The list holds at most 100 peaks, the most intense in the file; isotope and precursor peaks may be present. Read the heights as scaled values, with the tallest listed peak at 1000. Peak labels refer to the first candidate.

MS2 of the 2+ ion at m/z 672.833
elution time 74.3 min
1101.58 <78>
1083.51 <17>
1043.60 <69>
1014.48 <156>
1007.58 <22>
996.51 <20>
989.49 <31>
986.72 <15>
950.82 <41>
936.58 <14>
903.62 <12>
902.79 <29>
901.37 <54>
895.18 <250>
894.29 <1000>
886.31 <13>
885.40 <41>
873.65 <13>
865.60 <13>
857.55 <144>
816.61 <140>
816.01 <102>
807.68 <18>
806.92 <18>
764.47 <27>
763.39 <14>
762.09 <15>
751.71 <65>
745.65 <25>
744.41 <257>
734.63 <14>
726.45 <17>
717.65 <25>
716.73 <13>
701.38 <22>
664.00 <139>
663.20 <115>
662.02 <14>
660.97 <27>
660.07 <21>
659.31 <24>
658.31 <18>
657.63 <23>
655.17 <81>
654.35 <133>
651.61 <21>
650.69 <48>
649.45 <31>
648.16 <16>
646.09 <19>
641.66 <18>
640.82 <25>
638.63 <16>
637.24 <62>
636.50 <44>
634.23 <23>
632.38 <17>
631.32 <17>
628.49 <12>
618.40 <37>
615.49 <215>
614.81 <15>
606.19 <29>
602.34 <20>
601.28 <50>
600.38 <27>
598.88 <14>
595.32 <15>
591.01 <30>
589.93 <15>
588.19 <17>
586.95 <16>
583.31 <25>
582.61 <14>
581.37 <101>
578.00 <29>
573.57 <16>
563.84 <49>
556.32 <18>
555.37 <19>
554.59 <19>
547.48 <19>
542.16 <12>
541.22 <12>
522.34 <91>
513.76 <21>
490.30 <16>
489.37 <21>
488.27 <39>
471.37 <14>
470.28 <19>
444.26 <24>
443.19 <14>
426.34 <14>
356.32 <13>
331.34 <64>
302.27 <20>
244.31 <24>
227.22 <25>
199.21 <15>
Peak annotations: 227.22 = y2-17, 244.31 = y2, 331.34 = y3, 444.26 = y4, 488.27 = b4, 522.34 = y8^2, 581.37 = y5, 583.31 = b5-18, 601.28 = b5, 602.34 = b5 13C, 615.49 = y10^2, 664.00 = parent-18^2, 744.41 = y6, 764.47 = b6, 857.55 = y7, 901.37 = b7, 1014.48 = b8, 1043.60 = y8, 1101.58 = b9
Match: DGEWLYHISPK (99%)
Elemental formula: C63H89N15O18 | Bond coverage: 8 of 10 | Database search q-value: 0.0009 | From protein: Phosphomevalonate kinase (ERG8, P24521) | Protein positions: 64-74 | Organism: Saccharomyces cerevisiae

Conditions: The sample was sourced from Saccharomyces cerevisiae. The study seeks yeast proteins whose older copies are preferentially retained by mother cells at division, which may contribute to replicative aging. Virgin G1 cells were grown through one synchronized cycle while newly synthesized proteins were labelled with stable-isotope amino acids; mother and daughter cells were then separated and their proteomes analysed in three datasets, each fractionated. Sample conditions: run type: fraction series; material: mother cells; time: one synchronized cell cycle from virgin G1 cells; fraction: 8. The sample was digested using trypsin. The instrument in this experiment was LTQ Orbitrap. Fragment m/z values are accurate only to about 0.5.